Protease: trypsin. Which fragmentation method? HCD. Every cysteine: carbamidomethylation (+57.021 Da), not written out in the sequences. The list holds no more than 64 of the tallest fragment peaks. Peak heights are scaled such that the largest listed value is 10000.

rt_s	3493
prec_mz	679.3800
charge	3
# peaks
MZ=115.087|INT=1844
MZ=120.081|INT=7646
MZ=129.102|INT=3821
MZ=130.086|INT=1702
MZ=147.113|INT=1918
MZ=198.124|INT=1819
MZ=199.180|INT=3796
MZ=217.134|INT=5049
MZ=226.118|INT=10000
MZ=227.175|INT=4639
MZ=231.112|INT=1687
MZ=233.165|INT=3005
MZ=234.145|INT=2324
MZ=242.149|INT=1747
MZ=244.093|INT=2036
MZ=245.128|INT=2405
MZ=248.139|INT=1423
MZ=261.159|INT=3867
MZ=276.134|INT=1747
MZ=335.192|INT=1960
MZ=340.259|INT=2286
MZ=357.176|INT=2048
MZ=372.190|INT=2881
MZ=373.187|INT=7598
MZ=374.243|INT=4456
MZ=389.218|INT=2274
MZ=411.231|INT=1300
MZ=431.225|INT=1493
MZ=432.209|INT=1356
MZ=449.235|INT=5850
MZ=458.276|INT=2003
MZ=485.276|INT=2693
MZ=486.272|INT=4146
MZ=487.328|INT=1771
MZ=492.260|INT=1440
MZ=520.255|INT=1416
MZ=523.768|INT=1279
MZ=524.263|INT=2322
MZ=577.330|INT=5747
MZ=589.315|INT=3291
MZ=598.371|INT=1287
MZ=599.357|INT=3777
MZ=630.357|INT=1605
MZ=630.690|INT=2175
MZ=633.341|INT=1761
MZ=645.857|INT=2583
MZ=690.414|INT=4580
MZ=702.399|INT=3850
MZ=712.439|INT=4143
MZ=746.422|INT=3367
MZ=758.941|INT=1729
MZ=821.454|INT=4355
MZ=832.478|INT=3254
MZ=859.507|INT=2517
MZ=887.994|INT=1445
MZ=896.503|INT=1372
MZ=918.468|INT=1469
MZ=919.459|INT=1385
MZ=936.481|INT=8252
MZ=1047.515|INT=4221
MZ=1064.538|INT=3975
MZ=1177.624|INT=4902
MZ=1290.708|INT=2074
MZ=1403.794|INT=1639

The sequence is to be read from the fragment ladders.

For precursor m/z 679.3800 and charge 3+: neutral mass 2035.118 Da.

The y series is read from the C-terminus and starts from water plus a proton (19.018):
y1 147.113: +128.095 = K
y2 234.145: +87.032 = S
y3 335.192: +101.047 = T
y4 449.235: +114.043 = N
y5 577.330: +128.095 = K
y6 690.414: +113.084 = L/I
y7 821.454: +131.040 = M
y8 936.481: +115.027 = D
y9 1064.538: +128.057 = Q
y10 1177.624: +113.086 = L/I
y11 1290.708: +113.084 = L/I
y12 1403.794: +113.086 = L/I
Mass difference, last y ion to MH+: 632.33 = an unread stretch

b ladder as read from the N-terminus, with a proton (1.007) as the base:
b2 245.128: +244.121 = possibly F + P, or L/I + M (order not shown)
b3 373.187: +128.059 = Q
b4 520.255: +147.068 = F
b5 633.341: +113.086 = L/I
b6 746.422: +113.081 = L/I
b7 859.507: +113.085 = L/I

What the steps support is [gap 244.121]QFLLLLQDMLKNTSK; they leave the rest open. L = Leu or Ile.

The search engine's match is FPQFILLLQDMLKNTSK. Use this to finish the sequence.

The gap of 244.121 is FP, calculated 244.121.
The whole peptide comes to 2035.118 Da, against 2035.118 measured.

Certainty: high
Fragment annotation: imm(F) at 120.081; y1-H2O at 129.102; y1-NH3 at 130.086; y1 at 147.113; internal-PQ-CO at 198.124; internal-IL-CO at 199.180; a2 at 217.134; internal-PQ at 226.118; internal-IL at 227.175; internal-FI-CO at 233.165; y2 at 234.145; internal-LQ at 242.149; internal-QD at 244.093; b2 at 245.128; internal-QF-CO at 248.139; internal-FI at 261.159; internal-QF at 276.134; y3 at 335.192; internal-ILL at 340.259; internal-LQD at 357.176; b3 at 373.187; internal-FIL at 374.243; internal-QFI at 389.218; y7^2 at 411.231; y4-H2O at 431.225; y4-NH3 at 432.209; y4 at 449.235; internal-PQFI at 486.272; internal-FILL at 487.328; a4 at 492.260; b4 at 520.255; y9-H2O^2 at 523.768; y9-NH3^2 at 524.263; y5 at 577.330; y10^2 at 589.315; internal-PQFIL at 599.357; y16^3 at 630.357; y16^3 iso1 at 630.690; b5 at 633.341; y11^2 at 645.857; y6 at 690.414; y12^2 at 702.399; internal-PQFILL at 712.439; b6 at 746.422; y13^2 at 758.941; y7 at 821.454; y14^2 at 832.478; b7 at 859.507; y15-NH3^2 at 887.994; y15^2 at 896.503; y8-H2O at 918.468; y8-NH3 at 919.459; y8 at 936.481; y9-NH3 at 1047.515; y9 at 1064.538; y10 at 1177.624; y11 at 1290.708; y12 at 1403.794